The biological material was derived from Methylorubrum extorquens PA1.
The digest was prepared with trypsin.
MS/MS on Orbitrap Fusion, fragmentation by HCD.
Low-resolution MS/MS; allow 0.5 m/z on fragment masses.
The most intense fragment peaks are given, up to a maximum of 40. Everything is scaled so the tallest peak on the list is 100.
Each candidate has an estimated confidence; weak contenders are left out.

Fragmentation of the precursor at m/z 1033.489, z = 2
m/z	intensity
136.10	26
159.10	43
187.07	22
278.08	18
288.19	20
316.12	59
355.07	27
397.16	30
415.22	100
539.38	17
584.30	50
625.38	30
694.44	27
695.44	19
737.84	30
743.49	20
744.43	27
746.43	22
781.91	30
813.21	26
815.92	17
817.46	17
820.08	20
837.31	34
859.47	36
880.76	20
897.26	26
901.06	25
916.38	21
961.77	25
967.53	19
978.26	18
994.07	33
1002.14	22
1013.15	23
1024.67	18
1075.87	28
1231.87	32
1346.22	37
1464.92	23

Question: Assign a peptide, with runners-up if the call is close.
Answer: SVEVVYQWSEDC[Carbamidomethyl]PGAALR
Confidence in the match: 99%

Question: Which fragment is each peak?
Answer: immonium Y 136.10, b2 187.07, y2 or a3 288.19, b3 316.12, b4-H2O 397.16, b4 415.22, y6 584.30, y7 744.43, y14-H2O++ 817.46, y8 859.47, p-H2O++ 1024.67

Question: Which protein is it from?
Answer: DUF4926 domain-containing protein (BK022_20720, A0A1S1NWY1), residues 2 to 19.

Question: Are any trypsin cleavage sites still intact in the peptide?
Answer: No, none.